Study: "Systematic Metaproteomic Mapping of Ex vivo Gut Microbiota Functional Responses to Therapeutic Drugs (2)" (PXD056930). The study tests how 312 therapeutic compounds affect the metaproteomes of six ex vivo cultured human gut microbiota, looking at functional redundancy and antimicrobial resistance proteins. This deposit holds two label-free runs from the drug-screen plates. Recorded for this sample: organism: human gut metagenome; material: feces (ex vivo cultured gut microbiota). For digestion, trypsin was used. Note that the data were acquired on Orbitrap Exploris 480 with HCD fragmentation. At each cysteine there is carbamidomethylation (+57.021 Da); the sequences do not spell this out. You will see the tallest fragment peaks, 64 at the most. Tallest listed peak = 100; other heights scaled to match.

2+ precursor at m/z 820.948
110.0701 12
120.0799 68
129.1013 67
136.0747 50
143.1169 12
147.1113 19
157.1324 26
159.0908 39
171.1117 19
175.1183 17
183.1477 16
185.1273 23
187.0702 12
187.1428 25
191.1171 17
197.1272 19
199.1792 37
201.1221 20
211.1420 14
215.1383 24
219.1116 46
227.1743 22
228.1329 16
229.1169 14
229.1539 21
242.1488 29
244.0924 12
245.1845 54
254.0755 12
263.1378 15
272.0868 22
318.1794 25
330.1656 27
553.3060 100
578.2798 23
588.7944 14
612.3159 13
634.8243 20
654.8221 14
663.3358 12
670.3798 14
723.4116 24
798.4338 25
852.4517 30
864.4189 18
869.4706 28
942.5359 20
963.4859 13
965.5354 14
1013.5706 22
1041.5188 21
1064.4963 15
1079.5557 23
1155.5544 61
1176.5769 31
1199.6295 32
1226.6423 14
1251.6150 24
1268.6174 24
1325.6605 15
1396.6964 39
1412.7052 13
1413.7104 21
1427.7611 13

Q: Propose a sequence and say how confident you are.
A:
* KLLDEAQAGDNIGALL, probability 99%

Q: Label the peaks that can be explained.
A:
245.1845 → y2
670.3798 → b6
798.4338 → b7
869.4706 → b8
1041.5188 → b10
1155.5544 → b11
578.2798 → b11++
634.8243 → b12++
1325.6605 → b13
663.3358 → b13++
1396.6964 → b14
227.1743 → y2-H2O
1268.6174 → y13-H2O
852.4517 → b8-NH3
1251.6150 → b12-NH3
654.8221 → b13-NH3++
242.1488 → internal-IGA
244.0924 → internal-AGD

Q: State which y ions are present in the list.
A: y2.